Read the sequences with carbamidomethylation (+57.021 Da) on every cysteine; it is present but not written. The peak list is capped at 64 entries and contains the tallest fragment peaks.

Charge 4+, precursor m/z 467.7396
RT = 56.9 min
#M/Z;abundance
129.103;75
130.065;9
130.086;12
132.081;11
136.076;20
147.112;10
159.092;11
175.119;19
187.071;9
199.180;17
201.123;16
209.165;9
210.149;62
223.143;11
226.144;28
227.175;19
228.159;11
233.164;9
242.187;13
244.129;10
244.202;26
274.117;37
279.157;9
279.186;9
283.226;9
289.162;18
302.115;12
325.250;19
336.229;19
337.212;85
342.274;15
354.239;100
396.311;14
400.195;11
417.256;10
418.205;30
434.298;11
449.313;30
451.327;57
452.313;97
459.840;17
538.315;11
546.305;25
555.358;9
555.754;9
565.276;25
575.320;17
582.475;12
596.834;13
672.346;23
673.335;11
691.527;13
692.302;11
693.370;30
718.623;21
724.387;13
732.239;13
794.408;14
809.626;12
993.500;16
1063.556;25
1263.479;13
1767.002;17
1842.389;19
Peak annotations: y_1+ +R = 175.119; y_2+ +N = 289.162; y_3+ +E = 418.205; y_4+ +F = 565.276; y_9+ = 1063.556; b_2+ +KD = 244.129; b_5+ +WFD = 692.302; y_3-H2O+ = 400.195; Imm-W = 159.092
Proposed peptide: KDWFDIKAPTTFENR
Estimated probability: 0.90
Mods: none; Elemental formula: C86H126N22O25; Error: +1.5 ppm; Cleavages seen: 7 of 14; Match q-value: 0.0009; From protein: Small ribosomal subunit protein eS1 (RPS1, P40910); Taxon: Candida albicans; Order not shown by the fragments: K1-D2, W3-D5, K7-T11

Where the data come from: The sample material stems from Candida albicans. Conditions of this sample: strain: T0; genotype: wild type; material: cells; medium: YPD; time: exponential phase (OD 1.0-1.5). The enzyme used for digestion was trypsin. MS/MS acquired on Q Exactive.